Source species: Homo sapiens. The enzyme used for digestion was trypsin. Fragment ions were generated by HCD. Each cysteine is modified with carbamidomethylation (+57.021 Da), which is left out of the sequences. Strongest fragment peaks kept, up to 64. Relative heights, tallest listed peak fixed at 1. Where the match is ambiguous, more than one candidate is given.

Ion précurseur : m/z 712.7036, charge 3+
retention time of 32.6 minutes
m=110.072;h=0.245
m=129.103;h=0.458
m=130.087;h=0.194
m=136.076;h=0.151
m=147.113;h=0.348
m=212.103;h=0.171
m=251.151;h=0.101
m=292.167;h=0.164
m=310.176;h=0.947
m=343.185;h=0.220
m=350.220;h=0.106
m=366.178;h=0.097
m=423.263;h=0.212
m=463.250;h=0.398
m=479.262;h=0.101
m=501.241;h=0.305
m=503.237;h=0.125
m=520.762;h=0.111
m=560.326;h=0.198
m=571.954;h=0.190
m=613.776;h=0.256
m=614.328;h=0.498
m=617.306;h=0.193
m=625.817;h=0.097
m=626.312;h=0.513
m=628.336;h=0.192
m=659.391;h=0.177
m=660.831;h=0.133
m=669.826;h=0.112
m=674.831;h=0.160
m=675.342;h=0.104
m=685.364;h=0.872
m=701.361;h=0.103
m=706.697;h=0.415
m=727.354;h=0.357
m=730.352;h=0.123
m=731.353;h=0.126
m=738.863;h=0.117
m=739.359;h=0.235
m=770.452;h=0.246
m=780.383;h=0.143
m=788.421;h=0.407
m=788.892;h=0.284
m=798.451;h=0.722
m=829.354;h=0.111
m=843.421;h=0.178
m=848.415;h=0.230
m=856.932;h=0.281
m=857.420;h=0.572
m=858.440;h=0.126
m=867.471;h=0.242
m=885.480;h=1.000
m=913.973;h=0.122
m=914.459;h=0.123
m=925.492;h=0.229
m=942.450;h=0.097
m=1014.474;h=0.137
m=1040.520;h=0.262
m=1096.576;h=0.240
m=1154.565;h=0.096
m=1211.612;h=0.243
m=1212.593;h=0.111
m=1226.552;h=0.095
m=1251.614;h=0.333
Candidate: DRTQIALSPNN(+0.98)HEVHIYK
Chance of being right: 0.99
Calculated mass: 2135.0760 Da | Mass error: +6.1 ppm | Intensity explained: 79% | From protein: Actin-related protein 2/3 complex subunit 1A (ARPC1A, Q92747) | Protein positions: 19-36 | Measured neutral mass: 2135.089 Da
Labelled peaks:
147.113  y1
310.176  y2
423.263  y3
560.326  y4
659.391  y5
925.492  y7
463.250  y7(2+)
1040.520  y8
520.762  y8(2+)
1154.565  y9
1251.614  y10
626.312  y10(2+)
669.826  y11(2+)
501.241  b4
614.328  b5
685.364  b6
343.185  b6(2+)
798.451  b7
885.480  b8
1096.576  b10
1211.612  b11
674.831  b12(2+)
739.359  b13(2+)
788.892  b14(2+)
857.420  b15(2+)
913.973  b16(2+)
129.103  y1-H2O
130.087  y1-NH3
292.167  y2-H2O
617.306  y10-H2O(2+)
867.471  b8-H2O
730.352  b13-H2O(2+)
780.383  b14-NH3(2+)
848.415  b15-H2O(2+)
770.452  a7
706.697  parent-H2O(3+)
212.103  internal PN
251.151  internal HI
350.220  internal VHI
366.178  internal HEV
479.262  internal EVHI
503.237  internal HEVH
110.072  H immonium
136.076  Y immonium